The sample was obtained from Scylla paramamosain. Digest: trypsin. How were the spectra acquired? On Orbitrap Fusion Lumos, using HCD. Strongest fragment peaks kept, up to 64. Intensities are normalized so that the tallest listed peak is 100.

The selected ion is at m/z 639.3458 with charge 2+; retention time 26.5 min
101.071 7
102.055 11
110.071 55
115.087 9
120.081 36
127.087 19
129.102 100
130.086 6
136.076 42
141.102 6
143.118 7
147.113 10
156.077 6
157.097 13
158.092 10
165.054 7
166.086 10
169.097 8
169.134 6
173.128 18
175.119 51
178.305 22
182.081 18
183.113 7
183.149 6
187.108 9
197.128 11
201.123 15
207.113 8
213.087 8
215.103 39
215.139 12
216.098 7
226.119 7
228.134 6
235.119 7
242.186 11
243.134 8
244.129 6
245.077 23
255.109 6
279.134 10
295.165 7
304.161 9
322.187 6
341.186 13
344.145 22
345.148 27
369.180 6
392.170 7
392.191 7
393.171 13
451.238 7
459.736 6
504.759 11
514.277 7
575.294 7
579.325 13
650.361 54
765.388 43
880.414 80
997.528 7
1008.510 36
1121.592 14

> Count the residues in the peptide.
It contains 12 residues.

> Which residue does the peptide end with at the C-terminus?
R, that is, arginine.

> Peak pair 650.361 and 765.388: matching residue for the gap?
That is a gap of 115.027, so it matches aspartate (D) (residue mass 115.027).

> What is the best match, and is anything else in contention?
GVLKDDAGLSFR
Assignment confidence: secure

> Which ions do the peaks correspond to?
129.102 = a2, 880.414 = y8, 650.361 = y6, 175.119 = y1, 765.388 = y7, 120.081 = immonium F, 1008.510 = y9, 173.128 = int LS-CO, 201.123 = int LS, 1121.592 = y10, 341.186 = b7-H2O++, 579.325 = y5, 157.097 = b2, 242.186 = a3, 504.759 = y9++, 158.092 = y1-NH3, 183.113 = int LS-H2O, 392.191 = y3-NH3, 244.129 = int KD, 322.187 = y2